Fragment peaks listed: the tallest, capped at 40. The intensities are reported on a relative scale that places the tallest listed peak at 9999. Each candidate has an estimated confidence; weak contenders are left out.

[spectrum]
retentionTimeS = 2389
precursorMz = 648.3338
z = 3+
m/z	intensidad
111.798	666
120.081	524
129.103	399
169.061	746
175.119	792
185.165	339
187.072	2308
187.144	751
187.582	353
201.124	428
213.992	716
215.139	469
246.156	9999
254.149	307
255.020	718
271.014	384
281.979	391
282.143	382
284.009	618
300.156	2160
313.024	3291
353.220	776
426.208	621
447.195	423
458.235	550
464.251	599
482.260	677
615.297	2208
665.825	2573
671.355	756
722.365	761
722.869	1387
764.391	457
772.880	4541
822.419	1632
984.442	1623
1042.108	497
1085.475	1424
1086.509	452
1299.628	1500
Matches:
1. EGLVTITPTTGSDGRPDAR | 99%
Elemental formula: C80H135N25O31 | Error: +2.1 ppm | Explained intensity: 64% | Species: Homo sapiens | Neutral mass: 1941.980 Da | Order taken from the database: E1-G2, P8-D13, G14-R15, P16-D17
Fragment ions:
| m/z | ion |
|---|---|
| 246.156 | y2 |
| 772.880 | y15^2 |
| 665.825 | y13^2 |
| 187.072 | b2 |
| 615.297 | y12^2 |
| 300.156 | b3 |
| 822.419 | y16^2 |
| 175.119 | y1 |
| 722.365 | y14^2 |
| 671.355 | y6 |
| 187.144 | int TI-CO |
| 169.061 | b2-H2O |
| 482.260 | b5-H2O |
| 426.208 | int DGRP |
| 458.235 | y4 |
| 215.139 | int TI |
| 201.124 | int VT |
| 282.143 | b3-H2O |

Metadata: Species of origin: Homo sapiens. Peptide fragmentation: HCD.